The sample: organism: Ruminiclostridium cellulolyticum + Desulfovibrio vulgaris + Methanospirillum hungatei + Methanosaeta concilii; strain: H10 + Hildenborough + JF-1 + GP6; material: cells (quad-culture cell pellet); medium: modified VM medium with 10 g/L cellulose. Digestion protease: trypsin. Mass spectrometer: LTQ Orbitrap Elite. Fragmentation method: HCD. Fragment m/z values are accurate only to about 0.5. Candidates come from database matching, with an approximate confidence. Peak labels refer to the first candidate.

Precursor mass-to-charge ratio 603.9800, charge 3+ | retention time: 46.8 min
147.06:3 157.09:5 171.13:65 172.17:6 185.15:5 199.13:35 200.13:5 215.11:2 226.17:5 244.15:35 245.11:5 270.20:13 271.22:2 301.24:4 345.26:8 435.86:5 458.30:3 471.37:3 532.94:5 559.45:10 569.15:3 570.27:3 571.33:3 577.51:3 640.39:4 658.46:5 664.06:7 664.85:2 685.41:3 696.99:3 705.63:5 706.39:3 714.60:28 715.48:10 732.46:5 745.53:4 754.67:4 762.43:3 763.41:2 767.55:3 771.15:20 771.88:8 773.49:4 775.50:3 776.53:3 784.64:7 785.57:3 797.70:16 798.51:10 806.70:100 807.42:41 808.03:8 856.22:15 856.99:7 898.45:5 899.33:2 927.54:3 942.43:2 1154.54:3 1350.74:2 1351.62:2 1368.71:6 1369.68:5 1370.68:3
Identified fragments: 147.06 [y1]; 244.15 [y2]; 345.26 [y3]; 458.30 [y4]; 559.45 [y5]; 658.46 [y6]; 773.49 [y7]; 435.86 [y8 2+]; 927.54 [y9]; 532.94 [y10 2+]; 664.06 [y12 2+]; 714.60 [y13 2+]; 771.15 [y14 2+]; 806.70 [y15 2+]; 856.22 [y16 2+]; 199.13 [b2]; 270.20 [b3]; 226.17 [y2-H2O]; 640.39 [y6-H2O]; 797.70 [y15-H2O 2+]; 171.13 [a2]
Best hit: VVALTFDDGPDVTLTPK plus a sodium ion in place of a proton (+21.982 Da), site not determined [very likely, 90%]
Taxon: Ruminiclostridium cellulolyticum
Observed mass: 1808.918 Da